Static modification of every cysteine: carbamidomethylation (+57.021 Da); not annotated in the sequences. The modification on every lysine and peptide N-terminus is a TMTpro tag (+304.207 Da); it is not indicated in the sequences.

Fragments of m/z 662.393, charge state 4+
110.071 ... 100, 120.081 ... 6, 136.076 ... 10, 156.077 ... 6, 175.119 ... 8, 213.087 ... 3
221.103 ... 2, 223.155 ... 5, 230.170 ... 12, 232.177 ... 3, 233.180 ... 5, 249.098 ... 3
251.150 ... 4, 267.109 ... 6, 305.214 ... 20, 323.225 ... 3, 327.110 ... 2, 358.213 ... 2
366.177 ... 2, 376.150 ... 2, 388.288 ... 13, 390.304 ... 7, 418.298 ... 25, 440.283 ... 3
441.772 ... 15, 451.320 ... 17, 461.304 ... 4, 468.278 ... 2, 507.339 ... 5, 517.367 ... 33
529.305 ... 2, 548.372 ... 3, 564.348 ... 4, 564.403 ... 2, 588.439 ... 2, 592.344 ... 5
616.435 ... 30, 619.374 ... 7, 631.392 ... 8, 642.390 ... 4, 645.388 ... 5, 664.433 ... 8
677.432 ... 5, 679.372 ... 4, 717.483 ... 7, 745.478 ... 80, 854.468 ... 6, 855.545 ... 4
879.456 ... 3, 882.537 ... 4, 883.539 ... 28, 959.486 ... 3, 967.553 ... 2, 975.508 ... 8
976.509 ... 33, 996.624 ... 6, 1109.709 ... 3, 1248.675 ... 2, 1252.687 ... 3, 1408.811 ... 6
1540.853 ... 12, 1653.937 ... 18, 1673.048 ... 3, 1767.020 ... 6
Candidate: IVVEHIIMKPSCPLFVR (high, 99%)
Modified residues: only the fixed ones
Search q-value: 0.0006
Protein match: Transmembrane protein 33 (Tmem33, Q9Z142)
Measured neutral mass: 2645.543 Da
Annotation: imm(H) = 110.071, imm(F) = 120.081, y1+ = 175.119, int(HI-CO) = 223.155, int(EH-H2O) = 249.098, int(HI) = 251.150, int(EH) = 267.109, intact tag = 305.214, int(PLF) = 358.213, int(VEH) = 366.177, a1+ = 390.304, b1+ = 418.298, b5++ = 441.772, b2+ = 517.367, int(MK) = 564.348, a3+ = 588.439, b3+ = 616.435, y5+ = 631.392, int(IMK) = 677.432, a4+ = 717.483, b4+ = 745.478, b5+ = 882.537, y8+ = 975.508

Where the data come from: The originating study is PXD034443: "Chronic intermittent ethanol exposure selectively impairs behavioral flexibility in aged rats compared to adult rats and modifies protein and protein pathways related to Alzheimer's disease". Sample from Rattus norvegicus. Experimental condition: material: hippocampus; time: young adult (8 weeks old at start); tmt mix: ethanol gavage and water gavage rats; fraction: 24. Digestion of the proteins employed trypsin. Tandem mass spectra were obtained on Q Exactive HF.